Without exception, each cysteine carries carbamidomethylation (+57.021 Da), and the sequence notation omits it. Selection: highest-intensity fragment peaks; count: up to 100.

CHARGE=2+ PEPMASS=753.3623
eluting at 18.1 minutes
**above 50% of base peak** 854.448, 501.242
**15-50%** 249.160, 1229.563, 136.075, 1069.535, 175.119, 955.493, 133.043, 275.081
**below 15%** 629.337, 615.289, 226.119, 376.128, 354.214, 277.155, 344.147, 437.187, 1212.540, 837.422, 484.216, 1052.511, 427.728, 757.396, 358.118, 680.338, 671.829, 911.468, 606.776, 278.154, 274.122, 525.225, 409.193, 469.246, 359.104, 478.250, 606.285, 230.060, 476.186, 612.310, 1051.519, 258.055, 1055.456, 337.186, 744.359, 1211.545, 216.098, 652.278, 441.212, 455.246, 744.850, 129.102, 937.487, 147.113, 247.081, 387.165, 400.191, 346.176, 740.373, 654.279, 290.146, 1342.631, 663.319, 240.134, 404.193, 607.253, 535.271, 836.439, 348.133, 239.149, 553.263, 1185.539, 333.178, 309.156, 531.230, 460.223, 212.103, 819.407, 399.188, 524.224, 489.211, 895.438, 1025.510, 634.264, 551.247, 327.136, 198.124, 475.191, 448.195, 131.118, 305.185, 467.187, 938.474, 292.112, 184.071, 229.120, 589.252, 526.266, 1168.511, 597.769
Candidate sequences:
#1 YLCNTPQKPNDR [very strong]
Modifications: only the fixed ones; Cleavages seen: 11 of 11; Protein: Long-chain fatty acid transport protein 2 (Slc27a2, O35488); Species: Mus musculus
Annotation: y1 = 175.119 | y2 = 290.146 | y3 = 404.193 | y4 = 501.242 | y5 = 629.337 | y6 = 757.396 | y7 = 854.448 | y7++ = 427.728 | y8 = 955.493 | y8++ = 478.250 | y9 = 1069.535 | y9++ = 535.271 | y10 = 1229.563 | y10++ = 615.289 | y11++ = 671.829 | b2 = 277.155 | b3 = 437.187 | b5 = 652.278 | y3-NH3 = 387.165 | y4-NH3 = 484.216 | y5-NH3 = 612.310 | y6-NH3 = 740.373 | y7-H2O = 836.439 | y7-NH3 = 837.422 | y8-H2O = 937.487 | y8-NH3 = 938.474 | y8-H2O++ = 469.246 | y9-H2O = 1051.519 | y9-NH3 = 1052.511 | y9-H2O++ = 526.266 | y10-H2O = 1211.545 | y10-NH3 = 1212.540 | y10-H2O++ = 606.285 | y10-NH3++ = 606.776 | y11-NH3++ = 663.319 | b5-H2O = 634.264 | a2 = 249.160 | a3 = 409.193 | precursor-H2O++ = 744.359 | precursor-NH3++ = 744.850 | internal PQ-CO = 198.124 | internal PN = 212.103 | internal NT = 216.098 | internal PQ = 226.119 | internal LC = 274.122 | internal CN = 275.081 | internal PQK = 354.214 | internal CNT-H2O = 358.118 | internal CNT = 376.128 | internal NTPQ = 441.212 | internal LCNT = 489.211 | internal PQKPND = 680.338 | imm(C(cam)) = 133.043 | imm(Y) = 136.075

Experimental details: Sample origin: Mus musculus. Proteolytic enzyme: trypsin. Acquisition: HCD on Orbitrap Fusion Lumos.